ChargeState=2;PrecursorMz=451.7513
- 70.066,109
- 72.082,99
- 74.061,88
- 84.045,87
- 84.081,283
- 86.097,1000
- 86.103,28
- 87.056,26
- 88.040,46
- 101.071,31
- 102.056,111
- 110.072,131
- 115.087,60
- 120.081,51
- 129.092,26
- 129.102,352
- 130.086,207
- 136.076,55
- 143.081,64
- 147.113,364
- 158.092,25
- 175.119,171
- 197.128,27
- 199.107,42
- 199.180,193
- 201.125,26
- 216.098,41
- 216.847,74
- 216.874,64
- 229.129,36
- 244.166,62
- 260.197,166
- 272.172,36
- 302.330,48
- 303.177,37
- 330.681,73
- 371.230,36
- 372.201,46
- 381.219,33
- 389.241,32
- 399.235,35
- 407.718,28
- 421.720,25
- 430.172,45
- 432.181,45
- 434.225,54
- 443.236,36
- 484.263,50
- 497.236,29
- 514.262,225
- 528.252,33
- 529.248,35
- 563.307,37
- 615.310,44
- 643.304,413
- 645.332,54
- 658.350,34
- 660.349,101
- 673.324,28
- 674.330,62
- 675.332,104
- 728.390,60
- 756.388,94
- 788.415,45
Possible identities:
#1 RLEDEIK	95%
PTMs: none
Calculated mass: 901.4869 Da
Bond coverage: 4 of 6
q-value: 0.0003
What each peak is: 84.045 = E-H2O immonium, 84.081 = K-NH3 immonium, 86.097 = L/I immonium, 88.040 = D immonium, 102.056 = E immonium, 129.102 = y1-H2O, 130.086 = y1-NH3, 147.113 = y1, 260.197 = y2, 371.230 = y3-H2O, 389.241 = y3, 399.235 = b3, 443.236 = p-NH3++, 497.236 = b4-NH3, 514.262 = b4, 615.310 = a5, 643.304 = b5, 728.390 = a6, 756.388 = b6

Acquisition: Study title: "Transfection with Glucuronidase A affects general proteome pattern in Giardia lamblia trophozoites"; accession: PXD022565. This sample is of Giardia duodenalis assemblage B origin. The sample: strain: WBC6; material: trophozoites; genotype: wild type (untransfected); medium: modified TYI-S-33. The protein sample was treated with trypsin for digestion. MS instrument: Q Exactive HF | fragmentation: HCD.